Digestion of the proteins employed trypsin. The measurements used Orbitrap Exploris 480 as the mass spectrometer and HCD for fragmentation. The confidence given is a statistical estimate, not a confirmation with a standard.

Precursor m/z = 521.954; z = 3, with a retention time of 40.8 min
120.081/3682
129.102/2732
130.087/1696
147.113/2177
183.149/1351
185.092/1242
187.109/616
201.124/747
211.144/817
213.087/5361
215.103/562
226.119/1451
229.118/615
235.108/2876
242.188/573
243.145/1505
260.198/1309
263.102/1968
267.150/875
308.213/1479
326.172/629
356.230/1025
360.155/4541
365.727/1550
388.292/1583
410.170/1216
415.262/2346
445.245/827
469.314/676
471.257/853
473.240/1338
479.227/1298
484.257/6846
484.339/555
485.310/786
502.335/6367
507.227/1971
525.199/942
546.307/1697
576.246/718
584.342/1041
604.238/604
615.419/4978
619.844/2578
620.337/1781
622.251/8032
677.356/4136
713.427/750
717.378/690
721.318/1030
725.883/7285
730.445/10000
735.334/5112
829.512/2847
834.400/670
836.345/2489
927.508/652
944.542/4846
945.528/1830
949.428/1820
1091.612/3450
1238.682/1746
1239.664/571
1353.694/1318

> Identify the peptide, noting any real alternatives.
LPDFFDVDINKLK
ID confidence: firm

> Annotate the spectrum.
m/z 147.113: y1
m/z 260.198: y2
m/z 388.292: y3
m/z 502.335: y4
m/z 615.419: y5
m/z 308.213: y5 2+
m/z 730.445: y6
m/z 365.727: y6 2+
m/z 829.512: y7
m/z 415.262: y7 2+
m/z 944.542: y8
m/z 1091.612: y9
m/z 546.307: y9 2+
m/z 1238.682: y10
m/z 619.844: y10 2+
m/z 1353.694: y11
m/z 677.356: y11 2+
m/z 725.883: y12 2+
m/z 484.257: y12 3+
m/z 211.144: b2
m/z 326.172: b3
m/z 473.240: b4
m/z 735.334: b6
m/z 834.400: b7
m/z 949.428: b8
m/z 129.102: y1-H2O
m/z 130.087: y1-NH3
m/z 242.188: y2-H2O
m/z 485.310: y4-NH3
m/z 927.508: y8-NH3
m/z 183.149: a2
m/z 445.245: a4
m/z 185.092: int PD-CO
m/z 187.109: int DV-CO
m/z 201.124: int DI-CO
m/z 213.087: int PD
m/z 215.103: int DV
m/z 229.118: int DI
m/z 235.108: int DF-CO
m/z 243.145: int NK
m/z 263.102: int DF
m/z 356.230: int INK
m/z 360.155: int PDF
m/z 410.170: int DFF
m/z 469.314: int INKL
m/z 471.257: int DINK
m/z 507.227: int PDFF
m/z 525.199: int DFFD
m/z 622.251: int PDFFD
m/z 721.318: int PDFFDV
m/z 120.081: imm F